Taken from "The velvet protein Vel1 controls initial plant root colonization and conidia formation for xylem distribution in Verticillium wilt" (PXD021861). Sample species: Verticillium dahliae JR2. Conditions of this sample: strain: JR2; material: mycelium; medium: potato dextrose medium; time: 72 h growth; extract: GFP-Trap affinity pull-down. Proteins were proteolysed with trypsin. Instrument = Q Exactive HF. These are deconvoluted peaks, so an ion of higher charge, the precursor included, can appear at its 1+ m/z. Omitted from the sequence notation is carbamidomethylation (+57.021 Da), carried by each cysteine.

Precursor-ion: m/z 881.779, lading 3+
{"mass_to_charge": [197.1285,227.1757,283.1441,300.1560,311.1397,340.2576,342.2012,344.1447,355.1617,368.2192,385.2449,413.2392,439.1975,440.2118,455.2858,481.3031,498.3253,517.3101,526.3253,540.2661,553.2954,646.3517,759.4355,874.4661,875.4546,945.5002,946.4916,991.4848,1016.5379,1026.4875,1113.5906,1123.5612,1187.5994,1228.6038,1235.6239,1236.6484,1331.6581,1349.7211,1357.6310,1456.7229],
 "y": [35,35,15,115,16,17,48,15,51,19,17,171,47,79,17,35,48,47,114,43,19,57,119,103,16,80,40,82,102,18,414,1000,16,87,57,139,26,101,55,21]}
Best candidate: YFQPNLDLPVVEDPAADLETQLR
Conf.: high, 99%
Molecular formula: C119H183N29O39
Monoisotopic mass: 2642.3228 Da
Share of listed intensity explained: 45%
Backbone bonds with an ion: 12 of 22
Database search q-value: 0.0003
Source protein: Ubiquitin carboxyl-terminal hydrolase (BJF96_g969, A0A2J8DHF7)
Precursor neutral mass: 2642.315 Da
Stretches of unproven order: Y1-F2, P4-L8, P9-V10, V11-E12, T20-R23
Fragment matches:
1113.5906 y10
759.4355 y6
300.1560 int. ADL
874.4661 y7
1016.5379 y9
1228.6038 y11
991.4848 b8
945.5002 y8
440.2118 int. PNLD
646.3517 y5
355.1617 int. DPAA
342.2012 int. LDL
439.1975 b3
517.3101 y4
540.2661 int. PVVED
1456.7229 y13
553.2954 int. PNLDL
1187.5994 b10
311.1397 b2
283.1441 a2
344.1447 int. VED